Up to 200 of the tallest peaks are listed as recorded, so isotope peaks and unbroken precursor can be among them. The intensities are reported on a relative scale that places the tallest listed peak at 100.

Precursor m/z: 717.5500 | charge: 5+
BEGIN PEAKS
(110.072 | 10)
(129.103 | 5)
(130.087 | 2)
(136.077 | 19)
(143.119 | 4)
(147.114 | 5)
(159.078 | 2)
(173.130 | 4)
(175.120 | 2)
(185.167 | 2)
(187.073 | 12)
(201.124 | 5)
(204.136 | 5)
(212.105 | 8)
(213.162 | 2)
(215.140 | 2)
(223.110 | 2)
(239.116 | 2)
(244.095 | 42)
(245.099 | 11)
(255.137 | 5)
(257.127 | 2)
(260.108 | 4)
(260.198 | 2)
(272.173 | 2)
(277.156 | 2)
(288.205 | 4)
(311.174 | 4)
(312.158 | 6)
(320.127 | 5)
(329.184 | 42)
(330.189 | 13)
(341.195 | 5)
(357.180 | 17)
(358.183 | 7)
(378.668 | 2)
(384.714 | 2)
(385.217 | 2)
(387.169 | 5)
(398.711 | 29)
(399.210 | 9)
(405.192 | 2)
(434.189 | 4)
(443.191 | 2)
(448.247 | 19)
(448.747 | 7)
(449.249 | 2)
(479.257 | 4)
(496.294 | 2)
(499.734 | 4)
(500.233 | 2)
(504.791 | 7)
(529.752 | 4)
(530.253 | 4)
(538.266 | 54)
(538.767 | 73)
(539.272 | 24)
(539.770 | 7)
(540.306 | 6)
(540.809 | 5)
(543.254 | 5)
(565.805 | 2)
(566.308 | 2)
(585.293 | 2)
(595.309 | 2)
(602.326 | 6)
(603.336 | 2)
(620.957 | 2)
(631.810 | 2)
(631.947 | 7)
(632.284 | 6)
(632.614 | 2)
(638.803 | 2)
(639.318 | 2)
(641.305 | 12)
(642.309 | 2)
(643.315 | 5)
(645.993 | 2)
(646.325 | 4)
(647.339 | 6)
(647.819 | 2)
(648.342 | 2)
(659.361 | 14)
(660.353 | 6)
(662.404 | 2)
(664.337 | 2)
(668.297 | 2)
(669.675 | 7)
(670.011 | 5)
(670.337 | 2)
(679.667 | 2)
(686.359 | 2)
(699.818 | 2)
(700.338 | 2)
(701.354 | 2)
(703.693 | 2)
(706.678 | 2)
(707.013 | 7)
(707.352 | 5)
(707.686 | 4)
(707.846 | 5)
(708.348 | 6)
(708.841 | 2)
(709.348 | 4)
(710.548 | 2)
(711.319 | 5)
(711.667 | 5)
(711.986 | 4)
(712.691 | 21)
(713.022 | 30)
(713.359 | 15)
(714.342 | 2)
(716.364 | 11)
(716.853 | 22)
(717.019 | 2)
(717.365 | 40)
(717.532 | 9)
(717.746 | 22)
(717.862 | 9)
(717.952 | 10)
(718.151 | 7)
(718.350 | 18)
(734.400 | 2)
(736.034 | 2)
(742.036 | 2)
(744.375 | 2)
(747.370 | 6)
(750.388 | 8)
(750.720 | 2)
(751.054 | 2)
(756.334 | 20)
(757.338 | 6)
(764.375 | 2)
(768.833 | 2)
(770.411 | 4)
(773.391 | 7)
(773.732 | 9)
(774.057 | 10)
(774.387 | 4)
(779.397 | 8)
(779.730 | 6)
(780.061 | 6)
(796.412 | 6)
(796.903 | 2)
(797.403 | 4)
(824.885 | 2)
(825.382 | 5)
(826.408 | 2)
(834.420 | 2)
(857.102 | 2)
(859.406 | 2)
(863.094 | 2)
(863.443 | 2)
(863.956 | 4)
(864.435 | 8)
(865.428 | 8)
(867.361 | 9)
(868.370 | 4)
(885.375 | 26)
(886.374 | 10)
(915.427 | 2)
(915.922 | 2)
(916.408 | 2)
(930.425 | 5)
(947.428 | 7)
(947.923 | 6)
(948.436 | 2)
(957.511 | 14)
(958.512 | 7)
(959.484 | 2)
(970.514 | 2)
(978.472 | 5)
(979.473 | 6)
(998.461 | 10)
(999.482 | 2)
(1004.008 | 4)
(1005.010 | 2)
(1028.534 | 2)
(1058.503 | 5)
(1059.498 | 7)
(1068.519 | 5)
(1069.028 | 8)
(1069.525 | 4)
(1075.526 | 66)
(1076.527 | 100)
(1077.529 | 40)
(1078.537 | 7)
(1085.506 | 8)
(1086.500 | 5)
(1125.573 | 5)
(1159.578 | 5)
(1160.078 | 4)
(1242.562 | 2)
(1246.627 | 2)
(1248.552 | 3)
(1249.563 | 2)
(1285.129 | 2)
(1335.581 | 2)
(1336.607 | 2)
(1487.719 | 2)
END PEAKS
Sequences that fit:
  REPLYHVIATDKDEGPNAEISYSIEDGNEHGK	99%
Modified residues: none | Molecular formula: C154H235N43O56 | Calculated mass: 3582.6863 Da | Mass error: +7.6 ppm | Bond coverage: 21 of 31 | Source protein: Protocadherin Fat 1 (FAT1, Q14517) | Location: 1268-1299 | Precursor neutral mass: 3582.714 Da
Peak assignments: imm. H 110.072 | y(1)-H2O 129.103 | y(1)-NH3 130.087 | imm. Y 136.077 | y(1) 147.114 | y(2) 204.136 | y(3) 341.195 | y(7)++ 378.668 | b(6)++ 398.711 | b(6)++ M+1 399.210 | y(8)-H2O++ 434.189 | y(8)++ 443.191 | b(7)++ 448.247 | b(7)++ M+1 448.747 | b(7)++ M+2 449.249 | b(4)-NH3 479.257 | b(4) 496.294 | y(9)++ 499.734 | y(9)++ M+1 500.233 | b(8)++ 504.791 | b(9)++ 540.306 | b(9)++ M+1 540.809 | y(10)++ 543.254 | y(6) 641.305 | y(6) M+1 642.309 | b(17)+++ 645.993 | b(17)+++ M+1 646.325 | b(5) 659.361 | y(12)++ 668.297 | b(18)+++ 669.675 | b(18)+++ M+1 670.011 | b(19)+++ 712.691 | b(19)+++ M+1 713.022 | b(19)+++ M+2 713.359 | b(20)+++ 750.388 | b(20)+++ M+1 750.720 | b(20)+++ M+2 751.054 | y(7) 756.334 | y(7) M+1 757.338 | b(21)+++ 779.397 | b(21)+++ M+1 779.730 | b(21)+++ M+2 780.061 | b(6) 796.412 | y(15)++ 824.885 | b(14)++ 834.420 | y(8)-H2O 867.361 | y(8)-H2O M+1 868.370 | y(8) 885.375 | y(8) M+1 886.374 | y(17)++ 930.425 | b(17)-H2O++ 959.484 | y(9) 998.461 | b(18)++ 1004.008 | b(19)++ 1068.519 | b(19)++ M+1 1069.028 | b(19)++ M+2 1069.525 | y(10) 1085.506 | y(10) M+1 1086.500 | b(21)-H2O++ 1159.578 | b(21)-H2O++ M+1 1160.078 | y(11) 1248.552 | y(11) M+1 1249.563 | b(23)-NH3++ 1285.129 | y(12) 1335.581 | y(25)-NH3++ 1336.607

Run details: The sample comes from Homo sapiens. The protease here was trypsin. Fragmentation technique: HCD.